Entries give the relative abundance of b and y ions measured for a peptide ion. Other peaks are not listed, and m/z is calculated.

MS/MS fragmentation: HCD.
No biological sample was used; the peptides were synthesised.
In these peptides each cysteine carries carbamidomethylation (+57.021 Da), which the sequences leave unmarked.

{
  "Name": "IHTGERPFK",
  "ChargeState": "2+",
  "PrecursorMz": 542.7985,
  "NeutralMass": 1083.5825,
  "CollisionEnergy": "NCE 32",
  "peaks": [[147.113, 60, "y(1)"], [251.150, 739, "b(2)"], [294.181, 10, "y(2)"], [352.198, 80, "b(3)"], [391.234, 20, "y(3)"], [469.746, 80, "b(8)^2"], [486.257, 639, "y(8)^2"], [547.335, 40, "y(4)"], [676.378, 20, "y(5)"], [694.363, 20, "b(6)"], [733.399, 260, "y(6)"], [834.447, 999, "y(7)"], [938.484, 20, "b(8)"], [971.506, 30, "y(8)"]]
}

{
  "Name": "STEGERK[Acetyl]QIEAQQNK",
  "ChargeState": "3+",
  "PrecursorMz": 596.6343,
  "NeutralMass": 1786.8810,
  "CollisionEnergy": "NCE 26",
  "peaks": [[147.113, 10, "y(1)"], [189.087, 190, "b(2)"], [261.156, 30, "y(2)"], [318.130, 20, "b(3)"], [389.214, 20, "y(3)"], [415.704, 30, "b(7)^2"], [479.733, 110, "b(8)^2"], [517.273, 30, "y(4)"], [536.275, 50, "b(9)^2"], [564.804, 20, "y(9)^2"], [588.310, 160, "y(5)"], [600.796, 30, "b(10)^2"], [636.315, 20, "b(11)^2"], [642.855, 60, "y(10)^2"], [660.295, 10, "b(6)"], [700.344, 30, "b(12)^2"], [707.376, 60, "y(11)^2"], [717.353, 270, "y(6)"], [735.887, 629, "y(12)^2"], [800.408, 999, "y(13)^2"], [830.437, 130, "y(7)"], [850.932, 40, "y(14)^2"], [958.459, 80, "b(8)"], [1071.543, 20, "b(9)"]]
}

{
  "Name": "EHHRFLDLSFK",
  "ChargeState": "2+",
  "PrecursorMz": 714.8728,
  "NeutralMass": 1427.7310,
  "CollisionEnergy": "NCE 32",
  "peaks": [[147.113, 539, "y(1)"], [267.109, 400, "b(2)"], [294.181, 609, "y(2)"], [381.213, 390, "y(3)"], [404.168, 90, "b(3)"], [410.714, 30, "b(6)^2"], [468.228, 370, "b(7)^2"], [494.297, 589, "y(4)"], [524.770, 200, "b(8)^2"], [560.269, 100, "b(4)"], [568.286, 330, "b(9)^2"], [581.822, 150, "y(9)^2"], [609.324, 110, "y(5)"], [641.820, 80, "b(10)^2"], [650.352, 350, "y(10)^2"], [707.337, 60, "b(5)"], [722.408, 30, "y(6)"], [820.421, 120, "b(6)"], [869.477, 120, "y(7)"], [935.448, 999, "b(7)"], [1025.578, 90, "y(8)"], [1048.532, 180, "b(8)"], [1135.564, 200, "b(9)"], [1162.637, 240, "y(9)"], [1282.633, 120, "b(10)"]]
}